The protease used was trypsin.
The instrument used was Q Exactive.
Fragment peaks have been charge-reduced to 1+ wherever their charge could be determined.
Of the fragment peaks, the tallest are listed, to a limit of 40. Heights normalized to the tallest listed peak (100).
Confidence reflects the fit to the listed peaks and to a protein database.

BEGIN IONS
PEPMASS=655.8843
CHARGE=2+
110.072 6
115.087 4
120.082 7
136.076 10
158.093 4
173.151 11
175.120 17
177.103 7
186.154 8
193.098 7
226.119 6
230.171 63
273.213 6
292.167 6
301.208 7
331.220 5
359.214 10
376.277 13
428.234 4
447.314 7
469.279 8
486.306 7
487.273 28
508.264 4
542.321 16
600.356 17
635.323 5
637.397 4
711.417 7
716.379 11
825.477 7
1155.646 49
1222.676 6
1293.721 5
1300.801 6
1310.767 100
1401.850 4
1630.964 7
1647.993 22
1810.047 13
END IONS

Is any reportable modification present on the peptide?
Yep: a TMT 6/10/11-plex tag on the N-terminus.

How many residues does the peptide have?
The peptide has 10 residues.

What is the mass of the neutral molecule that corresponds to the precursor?
It comes to 1309.754 Da, via (m/z − 1.00728) × 2.

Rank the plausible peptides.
{"(+229.16)-AADLPQPTLR": 0.99}

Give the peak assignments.
y1 175.120; y4 486.306; y6 711.417; b1 301.208; b3 487.273; b4 600.356; b6 825.477; y1-NH3 158.093; y4-NH3 469.279; a1 273.213; parent 1310.767; intact tag 230.171

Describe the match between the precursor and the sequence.
Theoretical m/z = 655.8851, thus error = -1.3 ppm.

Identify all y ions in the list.
y1, y4 and y6.